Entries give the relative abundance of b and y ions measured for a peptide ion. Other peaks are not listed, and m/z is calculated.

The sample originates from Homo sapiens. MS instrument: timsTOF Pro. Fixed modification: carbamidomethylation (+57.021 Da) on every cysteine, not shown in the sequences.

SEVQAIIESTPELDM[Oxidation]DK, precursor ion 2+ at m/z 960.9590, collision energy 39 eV
515.2460: 69 [b5]
524.2021: 55 [y4]
628.3301: 48 [b6]
741.4141: 65 [b7]
863.3815: 57 [y7]
964.4292: 53 [y8]
1293.5879: 100 [y11]

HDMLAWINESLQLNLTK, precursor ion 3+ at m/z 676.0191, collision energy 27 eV
361.2445: 41 [y3]
377.6707: 87 [b6^2+]
384.1336: 68 [b3]
415.2607: 77 [y7^2+]
434.2127: 87 [b7^2+]
458.7767: 82 [y8^2+]
475.2875: 75 [y4]
491.2342: 71 [b8^2+]
523.2980: 42 [y9^2+]
568.2548: 72 [b5]
580.3195: 53 [y10^2+]
588.3715: 42 [y5]
599.2715: 65 [b10^2+]
655.8135: 66 [b11^2+]
716.4301: 53 [y6]
754.3341: 59 [b6]
776.3848: 48 [b13^2+]
829.5142: 100 [y7]
867.4182: 97 [b7]
916.5462: 77 [y8]
981.4611: 49 [b8]
1045.5887: 44 [y9]
1110.5037: 15 [b9]
1159.6317: 34 [y10]
1197.5358: 23 [b10]

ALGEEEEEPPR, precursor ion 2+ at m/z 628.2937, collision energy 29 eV
242.1499: 22 [b3]
272.1717: 100 [y2]
369.2245: 46 [y3]
371.1925: 23 [b4]
500.2351: 35 [b5]
627.3097: 24 [y5]
629.2777: 41 [b6]
756.3522: 33 [y6]
885.3948: 5 [y7]
984.4156: 30 [b9]
1071.4589: 51 [y9]

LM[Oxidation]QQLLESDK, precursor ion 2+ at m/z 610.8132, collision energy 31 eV
262.1397: 64 [y2]
349.1718: 86 [y3]
389.1853: 81 [b3]
478.2144: 93 [y4]
517.2439: 47 [b4]
591.2985: 84 [y5]
630.3279: 83 [b5]
704.3825: 68 [y6]
743.4120: 100 [b6]
832.4411: 45 [y7]
872.4546: 50 [b7]
960.4996: 83 [y8]

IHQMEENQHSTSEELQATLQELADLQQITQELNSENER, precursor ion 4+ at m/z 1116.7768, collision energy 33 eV
418.2045: 56 [y3]
547.2471: 94 [y4]
634.2791: 92 [y5]
666.8231: 72 [y11^2+]
730.8524: 22 [y12^2+]
748.3220: 18 [y6]
861.4061: 19 [y7]
990.4487: 54 [y8]
1118.5072: 100 [y9]
1460.6976: 30 [y12]

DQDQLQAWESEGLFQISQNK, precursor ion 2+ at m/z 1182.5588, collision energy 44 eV
244.0928: 51 [b2]
261.1557: 39 [y2]
389.2143: 32 [y3]
476.2463: 100 [y4]
487.1783: 54 [b4]
589.3304: 44 [y5]
600.2624: 57 [b5]
717.3890: 42 [y6]
728.3210: 22 [b6]
799.3581: 86 [b7]
864.4574: 43 [y7]
985.4374: 23 [b8]
1034.5629: 16 [y9]
1114.4800: 32 [b9]
1163.6055: 62 [y10]
1250.6376: 15 [y11]
1330.5546: 47 [b11]
1379.6802: 12 [y12]
1647.7285: 25 [b14]